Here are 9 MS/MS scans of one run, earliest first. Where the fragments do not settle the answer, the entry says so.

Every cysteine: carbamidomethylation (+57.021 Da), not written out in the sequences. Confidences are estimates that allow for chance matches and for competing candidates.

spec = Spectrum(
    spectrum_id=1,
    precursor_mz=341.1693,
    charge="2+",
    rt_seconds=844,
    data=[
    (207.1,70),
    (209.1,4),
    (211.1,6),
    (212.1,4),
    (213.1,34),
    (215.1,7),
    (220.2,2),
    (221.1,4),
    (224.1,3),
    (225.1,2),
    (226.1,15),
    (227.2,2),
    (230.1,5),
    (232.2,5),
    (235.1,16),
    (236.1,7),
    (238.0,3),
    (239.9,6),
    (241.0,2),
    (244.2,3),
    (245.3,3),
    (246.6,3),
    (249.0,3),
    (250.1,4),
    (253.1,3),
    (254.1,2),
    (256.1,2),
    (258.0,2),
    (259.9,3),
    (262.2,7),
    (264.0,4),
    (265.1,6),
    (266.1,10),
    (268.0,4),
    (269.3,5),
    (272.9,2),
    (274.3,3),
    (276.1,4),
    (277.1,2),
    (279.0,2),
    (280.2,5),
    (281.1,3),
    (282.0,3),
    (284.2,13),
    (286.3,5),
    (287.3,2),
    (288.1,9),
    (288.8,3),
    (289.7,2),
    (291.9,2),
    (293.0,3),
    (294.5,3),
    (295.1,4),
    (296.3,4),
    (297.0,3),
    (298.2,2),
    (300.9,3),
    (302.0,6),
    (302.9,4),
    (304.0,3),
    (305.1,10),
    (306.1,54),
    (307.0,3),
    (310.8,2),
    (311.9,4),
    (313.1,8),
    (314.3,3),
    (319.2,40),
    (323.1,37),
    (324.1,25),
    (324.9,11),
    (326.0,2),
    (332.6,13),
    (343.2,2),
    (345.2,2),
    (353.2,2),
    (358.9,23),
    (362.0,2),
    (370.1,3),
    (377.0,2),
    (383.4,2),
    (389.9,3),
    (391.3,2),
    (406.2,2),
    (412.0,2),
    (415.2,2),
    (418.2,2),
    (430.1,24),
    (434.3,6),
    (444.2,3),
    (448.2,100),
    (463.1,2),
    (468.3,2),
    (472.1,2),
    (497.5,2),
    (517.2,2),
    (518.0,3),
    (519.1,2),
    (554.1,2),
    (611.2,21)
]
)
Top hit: no reliable match

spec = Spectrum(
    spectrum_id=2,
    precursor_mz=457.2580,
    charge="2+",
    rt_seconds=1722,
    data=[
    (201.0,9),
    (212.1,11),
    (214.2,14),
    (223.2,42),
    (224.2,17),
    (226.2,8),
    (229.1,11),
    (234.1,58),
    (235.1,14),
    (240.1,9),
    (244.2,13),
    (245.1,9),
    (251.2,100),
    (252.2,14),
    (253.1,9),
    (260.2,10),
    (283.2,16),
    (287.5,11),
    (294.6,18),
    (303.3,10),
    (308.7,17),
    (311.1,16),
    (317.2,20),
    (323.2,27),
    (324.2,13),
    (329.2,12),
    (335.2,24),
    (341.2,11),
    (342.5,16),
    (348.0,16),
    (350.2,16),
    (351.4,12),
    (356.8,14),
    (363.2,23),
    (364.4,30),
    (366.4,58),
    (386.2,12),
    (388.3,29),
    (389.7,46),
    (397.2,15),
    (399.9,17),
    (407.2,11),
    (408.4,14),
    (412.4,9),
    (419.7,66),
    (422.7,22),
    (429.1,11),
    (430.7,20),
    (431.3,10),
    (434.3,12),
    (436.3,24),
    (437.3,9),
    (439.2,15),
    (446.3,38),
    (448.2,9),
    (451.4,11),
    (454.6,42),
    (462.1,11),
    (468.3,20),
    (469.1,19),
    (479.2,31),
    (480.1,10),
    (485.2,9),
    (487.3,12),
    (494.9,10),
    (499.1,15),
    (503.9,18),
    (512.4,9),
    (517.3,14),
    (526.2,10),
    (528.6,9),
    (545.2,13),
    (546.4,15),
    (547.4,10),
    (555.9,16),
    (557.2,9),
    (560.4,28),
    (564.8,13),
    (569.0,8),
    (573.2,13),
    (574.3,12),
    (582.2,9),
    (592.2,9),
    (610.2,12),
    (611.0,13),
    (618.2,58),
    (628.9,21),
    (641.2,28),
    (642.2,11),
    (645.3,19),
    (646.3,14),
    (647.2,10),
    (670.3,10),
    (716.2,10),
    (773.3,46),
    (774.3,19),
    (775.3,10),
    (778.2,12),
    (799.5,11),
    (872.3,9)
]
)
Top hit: unidentified

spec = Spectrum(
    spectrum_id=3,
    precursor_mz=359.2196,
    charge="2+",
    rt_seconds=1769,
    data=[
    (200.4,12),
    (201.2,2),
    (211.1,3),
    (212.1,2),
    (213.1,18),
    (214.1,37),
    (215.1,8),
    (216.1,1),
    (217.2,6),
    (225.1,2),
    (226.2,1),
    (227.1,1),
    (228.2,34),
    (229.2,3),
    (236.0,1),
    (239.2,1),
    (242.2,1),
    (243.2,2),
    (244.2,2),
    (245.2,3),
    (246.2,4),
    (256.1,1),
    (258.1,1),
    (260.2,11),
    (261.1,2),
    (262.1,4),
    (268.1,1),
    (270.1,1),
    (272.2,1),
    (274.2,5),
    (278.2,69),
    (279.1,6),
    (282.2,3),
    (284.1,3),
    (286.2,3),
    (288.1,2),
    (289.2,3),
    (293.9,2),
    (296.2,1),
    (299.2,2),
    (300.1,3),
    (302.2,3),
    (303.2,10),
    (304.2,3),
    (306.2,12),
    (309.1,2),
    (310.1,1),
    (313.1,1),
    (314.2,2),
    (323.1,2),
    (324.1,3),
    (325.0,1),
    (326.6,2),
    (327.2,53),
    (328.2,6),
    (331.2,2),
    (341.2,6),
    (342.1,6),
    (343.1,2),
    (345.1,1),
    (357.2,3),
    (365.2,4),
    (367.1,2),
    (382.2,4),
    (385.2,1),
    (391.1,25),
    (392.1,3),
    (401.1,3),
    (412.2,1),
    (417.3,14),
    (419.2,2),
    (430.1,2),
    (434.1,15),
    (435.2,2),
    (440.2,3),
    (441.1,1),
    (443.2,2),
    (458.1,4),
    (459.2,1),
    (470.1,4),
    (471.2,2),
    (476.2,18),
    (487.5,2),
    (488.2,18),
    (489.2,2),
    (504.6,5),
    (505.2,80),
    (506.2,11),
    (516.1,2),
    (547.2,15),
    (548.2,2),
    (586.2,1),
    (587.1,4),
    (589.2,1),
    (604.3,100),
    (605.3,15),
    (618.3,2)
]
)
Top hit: none found

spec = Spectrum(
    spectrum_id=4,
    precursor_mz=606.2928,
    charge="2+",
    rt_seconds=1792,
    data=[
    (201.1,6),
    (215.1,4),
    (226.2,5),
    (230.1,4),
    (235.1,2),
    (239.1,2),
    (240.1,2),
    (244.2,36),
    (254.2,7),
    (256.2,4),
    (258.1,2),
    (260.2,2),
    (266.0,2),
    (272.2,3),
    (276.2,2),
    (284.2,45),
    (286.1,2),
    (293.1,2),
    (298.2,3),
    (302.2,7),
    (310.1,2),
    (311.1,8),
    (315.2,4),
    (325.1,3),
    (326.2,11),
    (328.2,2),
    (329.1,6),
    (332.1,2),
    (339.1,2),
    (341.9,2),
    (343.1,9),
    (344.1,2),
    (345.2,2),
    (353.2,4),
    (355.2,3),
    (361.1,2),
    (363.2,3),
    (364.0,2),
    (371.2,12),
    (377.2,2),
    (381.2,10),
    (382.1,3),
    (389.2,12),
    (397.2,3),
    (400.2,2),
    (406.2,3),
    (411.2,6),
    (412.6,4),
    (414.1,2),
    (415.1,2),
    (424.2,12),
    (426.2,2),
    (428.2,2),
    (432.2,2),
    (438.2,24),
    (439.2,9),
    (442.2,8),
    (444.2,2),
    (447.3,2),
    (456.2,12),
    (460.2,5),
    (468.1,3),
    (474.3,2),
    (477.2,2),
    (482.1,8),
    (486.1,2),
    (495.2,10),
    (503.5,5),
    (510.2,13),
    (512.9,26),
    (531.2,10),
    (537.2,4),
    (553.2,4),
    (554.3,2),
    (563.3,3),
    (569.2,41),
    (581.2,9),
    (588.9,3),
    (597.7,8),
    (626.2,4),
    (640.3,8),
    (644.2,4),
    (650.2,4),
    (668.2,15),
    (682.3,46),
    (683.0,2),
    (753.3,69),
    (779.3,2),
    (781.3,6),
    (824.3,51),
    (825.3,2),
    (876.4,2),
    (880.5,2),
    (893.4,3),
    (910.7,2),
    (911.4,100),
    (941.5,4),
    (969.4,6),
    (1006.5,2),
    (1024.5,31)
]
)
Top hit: not identified

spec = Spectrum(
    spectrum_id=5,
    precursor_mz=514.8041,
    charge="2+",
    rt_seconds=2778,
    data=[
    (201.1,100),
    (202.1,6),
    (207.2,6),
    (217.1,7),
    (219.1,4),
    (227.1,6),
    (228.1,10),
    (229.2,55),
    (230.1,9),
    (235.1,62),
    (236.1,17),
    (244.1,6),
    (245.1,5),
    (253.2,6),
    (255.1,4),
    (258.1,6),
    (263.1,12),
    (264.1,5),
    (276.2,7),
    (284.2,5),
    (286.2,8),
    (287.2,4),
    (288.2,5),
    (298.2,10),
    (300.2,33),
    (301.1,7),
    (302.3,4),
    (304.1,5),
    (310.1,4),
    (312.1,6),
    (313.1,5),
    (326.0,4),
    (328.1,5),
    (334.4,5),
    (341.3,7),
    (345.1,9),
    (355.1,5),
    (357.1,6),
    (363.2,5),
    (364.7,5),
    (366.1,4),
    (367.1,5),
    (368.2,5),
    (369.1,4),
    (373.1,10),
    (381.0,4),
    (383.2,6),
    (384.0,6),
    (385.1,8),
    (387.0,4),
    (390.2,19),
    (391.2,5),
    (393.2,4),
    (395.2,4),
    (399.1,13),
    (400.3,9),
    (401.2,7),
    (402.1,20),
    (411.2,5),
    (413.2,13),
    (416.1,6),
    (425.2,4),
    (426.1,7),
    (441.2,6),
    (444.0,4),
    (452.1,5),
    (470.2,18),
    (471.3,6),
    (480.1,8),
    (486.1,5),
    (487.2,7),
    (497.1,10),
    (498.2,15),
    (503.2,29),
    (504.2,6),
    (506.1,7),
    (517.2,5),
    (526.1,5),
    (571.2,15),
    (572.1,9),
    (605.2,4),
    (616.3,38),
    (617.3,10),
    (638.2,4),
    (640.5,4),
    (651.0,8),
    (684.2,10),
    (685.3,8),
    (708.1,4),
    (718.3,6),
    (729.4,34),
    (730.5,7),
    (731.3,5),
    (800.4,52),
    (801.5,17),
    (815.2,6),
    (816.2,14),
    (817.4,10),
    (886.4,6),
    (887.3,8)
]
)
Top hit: DLALLLNEK
Confidence in the match: 90%
Peak assignments: 201.1: a2, 229.2: b2, 258.1: y2-H2O, 276.2: y2, 300.2: b3, 373.1: y3-NH3, 390.2: y3, 391.2: y3 iso1, 395.2: b4-H2O, 413.2: b4, 503.2: y4, 504.2: y4 iso1, 616.3: y5, 617.3: y5 iso1, 729.4: y6, 730.5: y6 iso1, 800.4: y7, 801.5: y7 iso1

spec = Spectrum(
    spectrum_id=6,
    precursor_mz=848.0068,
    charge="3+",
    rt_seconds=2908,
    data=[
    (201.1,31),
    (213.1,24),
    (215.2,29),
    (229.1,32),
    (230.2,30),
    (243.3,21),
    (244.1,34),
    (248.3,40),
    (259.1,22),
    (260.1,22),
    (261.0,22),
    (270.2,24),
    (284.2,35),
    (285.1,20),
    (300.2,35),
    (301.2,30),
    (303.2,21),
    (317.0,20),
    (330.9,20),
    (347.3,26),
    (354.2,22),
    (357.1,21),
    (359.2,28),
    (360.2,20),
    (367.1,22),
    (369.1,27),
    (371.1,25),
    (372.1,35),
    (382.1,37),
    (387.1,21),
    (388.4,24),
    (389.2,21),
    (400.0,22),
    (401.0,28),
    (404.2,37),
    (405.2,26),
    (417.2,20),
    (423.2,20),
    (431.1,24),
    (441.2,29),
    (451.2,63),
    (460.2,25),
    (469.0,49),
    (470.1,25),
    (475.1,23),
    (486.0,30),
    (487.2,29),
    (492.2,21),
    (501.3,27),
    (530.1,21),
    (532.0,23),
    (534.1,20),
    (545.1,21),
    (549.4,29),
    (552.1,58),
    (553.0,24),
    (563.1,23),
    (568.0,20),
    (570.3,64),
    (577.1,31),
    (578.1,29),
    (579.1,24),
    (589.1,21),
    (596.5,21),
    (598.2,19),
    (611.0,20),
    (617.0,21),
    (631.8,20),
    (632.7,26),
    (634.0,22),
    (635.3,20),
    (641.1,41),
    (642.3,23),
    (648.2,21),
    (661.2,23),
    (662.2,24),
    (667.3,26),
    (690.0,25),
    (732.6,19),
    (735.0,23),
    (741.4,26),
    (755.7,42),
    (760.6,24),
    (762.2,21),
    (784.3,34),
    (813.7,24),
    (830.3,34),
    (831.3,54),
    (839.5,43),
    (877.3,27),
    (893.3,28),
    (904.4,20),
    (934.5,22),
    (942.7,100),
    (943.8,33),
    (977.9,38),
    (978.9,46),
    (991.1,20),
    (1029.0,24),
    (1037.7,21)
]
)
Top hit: no confident match

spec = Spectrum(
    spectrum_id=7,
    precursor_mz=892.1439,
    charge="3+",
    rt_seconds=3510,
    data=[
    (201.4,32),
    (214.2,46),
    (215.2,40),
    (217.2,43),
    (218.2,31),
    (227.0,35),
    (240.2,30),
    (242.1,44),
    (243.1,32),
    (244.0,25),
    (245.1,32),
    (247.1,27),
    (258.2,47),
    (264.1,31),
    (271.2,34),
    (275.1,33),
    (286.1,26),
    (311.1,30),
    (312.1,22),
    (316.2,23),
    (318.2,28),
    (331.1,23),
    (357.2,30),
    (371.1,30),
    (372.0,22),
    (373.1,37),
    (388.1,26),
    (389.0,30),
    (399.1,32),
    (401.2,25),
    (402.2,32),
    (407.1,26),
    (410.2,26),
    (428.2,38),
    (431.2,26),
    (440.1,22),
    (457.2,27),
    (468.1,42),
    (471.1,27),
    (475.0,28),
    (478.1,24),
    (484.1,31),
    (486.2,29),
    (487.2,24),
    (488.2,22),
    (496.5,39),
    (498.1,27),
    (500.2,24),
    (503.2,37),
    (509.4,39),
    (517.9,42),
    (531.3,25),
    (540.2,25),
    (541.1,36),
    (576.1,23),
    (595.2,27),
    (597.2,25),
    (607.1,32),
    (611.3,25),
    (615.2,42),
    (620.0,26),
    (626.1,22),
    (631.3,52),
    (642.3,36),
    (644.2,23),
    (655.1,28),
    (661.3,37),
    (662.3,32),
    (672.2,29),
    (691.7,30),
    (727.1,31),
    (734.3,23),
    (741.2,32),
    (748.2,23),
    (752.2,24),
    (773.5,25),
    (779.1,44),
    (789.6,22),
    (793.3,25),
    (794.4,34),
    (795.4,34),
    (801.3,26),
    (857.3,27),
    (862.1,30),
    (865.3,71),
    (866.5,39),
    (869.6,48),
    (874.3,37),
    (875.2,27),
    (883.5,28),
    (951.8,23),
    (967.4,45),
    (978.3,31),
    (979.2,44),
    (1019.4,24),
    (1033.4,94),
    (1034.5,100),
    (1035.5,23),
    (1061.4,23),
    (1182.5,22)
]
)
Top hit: no confident match

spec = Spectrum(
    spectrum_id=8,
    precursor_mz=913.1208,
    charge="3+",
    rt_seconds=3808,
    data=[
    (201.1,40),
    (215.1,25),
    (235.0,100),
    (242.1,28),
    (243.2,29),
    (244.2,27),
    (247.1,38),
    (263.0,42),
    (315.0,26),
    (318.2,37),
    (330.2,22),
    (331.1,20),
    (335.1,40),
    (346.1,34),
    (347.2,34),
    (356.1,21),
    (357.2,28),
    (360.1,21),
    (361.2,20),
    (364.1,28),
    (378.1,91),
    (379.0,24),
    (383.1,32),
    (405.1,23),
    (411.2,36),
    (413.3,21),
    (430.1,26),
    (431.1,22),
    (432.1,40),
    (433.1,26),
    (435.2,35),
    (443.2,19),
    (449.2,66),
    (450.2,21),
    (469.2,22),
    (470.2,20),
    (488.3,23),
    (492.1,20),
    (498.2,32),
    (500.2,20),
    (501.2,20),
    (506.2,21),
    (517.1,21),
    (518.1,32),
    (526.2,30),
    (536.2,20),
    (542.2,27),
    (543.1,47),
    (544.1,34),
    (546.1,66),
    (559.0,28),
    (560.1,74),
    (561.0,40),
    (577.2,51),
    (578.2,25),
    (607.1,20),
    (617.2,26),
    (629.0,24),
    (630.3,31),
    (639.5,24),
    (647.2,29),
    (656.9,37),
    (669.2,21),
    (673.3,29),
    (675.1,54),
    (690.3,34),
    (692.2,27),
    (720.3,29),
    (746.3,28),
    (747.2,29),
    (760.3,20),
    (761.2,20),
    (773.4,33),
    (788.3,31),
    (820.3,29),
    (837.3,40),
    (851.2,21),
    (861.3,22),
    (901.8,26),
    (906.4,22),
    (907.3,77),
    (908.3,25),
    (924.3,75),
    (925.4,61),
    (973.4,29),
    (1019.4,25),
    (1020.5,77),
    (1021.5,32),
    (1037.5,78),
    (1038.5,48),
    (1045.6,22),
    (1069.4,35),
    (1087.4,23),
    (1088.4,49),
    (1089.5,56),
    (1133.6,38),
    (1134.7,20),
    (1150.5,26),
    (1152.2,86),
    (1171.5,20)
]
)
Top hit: GNPYESEAEGDWIAVSLYGTIGAPIK
Confidence in the match: 40%
Peak assignments: 242.1: y2-H2O, 243.2: y2-NH3 or y5++, 357.2: y3, 432.1: b4, 517.1: y10++, 760.3: b14++ or b7-NH3, 907.3: precursor-H2O+++, 1020.5: b19++, 1045.6: y20++, 1089.5: y21++

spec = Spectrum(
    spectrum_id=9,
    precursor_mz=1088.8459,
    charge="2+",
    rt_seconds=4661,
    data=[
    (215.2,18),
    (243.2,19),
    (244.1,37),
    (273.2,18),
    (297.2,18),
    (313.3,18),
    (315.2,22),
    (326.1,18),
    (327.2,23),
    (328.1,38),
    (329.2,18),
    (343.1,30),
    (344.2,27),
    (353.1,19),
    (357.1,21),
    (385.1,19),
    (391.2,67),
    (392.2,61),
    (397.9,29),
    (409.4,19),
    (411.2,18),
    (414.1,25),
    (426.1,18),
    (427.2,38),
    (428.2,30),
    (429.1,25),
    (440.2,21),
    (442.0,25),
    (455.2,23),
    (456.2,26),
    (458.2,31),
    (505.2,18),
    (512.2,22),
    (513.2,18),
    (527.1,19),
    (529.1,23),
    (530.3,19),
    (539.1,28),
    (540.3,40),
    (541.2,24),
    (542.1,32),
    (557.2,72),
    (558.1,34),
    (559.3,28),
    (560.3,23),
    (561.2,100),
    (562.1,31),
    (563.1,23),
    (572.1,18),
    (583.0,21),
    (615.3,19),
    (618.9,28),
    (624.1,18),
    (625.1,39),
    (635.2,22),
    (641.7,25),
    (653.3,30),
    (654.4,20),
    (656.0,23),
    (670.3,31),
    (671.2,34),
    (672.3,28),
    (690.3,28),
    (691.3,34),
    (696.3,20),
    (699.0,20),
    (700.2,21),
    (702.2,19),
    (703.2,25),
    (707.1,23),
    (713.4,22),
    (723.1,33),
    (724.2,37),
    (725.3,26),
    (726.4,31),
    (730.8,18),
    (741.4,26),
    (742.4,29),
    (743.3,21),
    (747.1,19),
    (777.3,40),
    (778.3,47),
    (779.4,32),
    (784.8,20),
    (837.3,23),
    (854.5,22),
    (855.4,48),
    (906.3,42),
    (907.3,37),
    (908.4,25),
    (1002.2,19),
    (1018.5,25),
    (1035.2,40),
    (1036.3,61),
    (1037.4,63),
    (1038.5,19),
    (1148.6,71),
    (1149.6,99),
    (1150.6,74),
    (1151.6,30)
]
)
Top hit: unidentified

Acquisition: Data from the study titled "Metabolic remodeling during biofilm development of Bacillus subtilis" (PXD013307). Sample source (organism): Bacillus subtilis subsp. subtilis NCIB 3610 = ATCC 6051 = DSM 10. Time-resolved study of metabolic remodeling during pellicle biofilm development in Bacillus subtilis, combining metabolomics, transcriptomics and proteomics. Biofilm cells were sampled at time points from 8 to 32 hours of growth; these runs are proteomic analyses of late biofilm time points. Proteolysis was carried out with trypsin. MS/MS fragmentation: HCD. Fragment masses are of low resolution, good to about 0.5 m/z.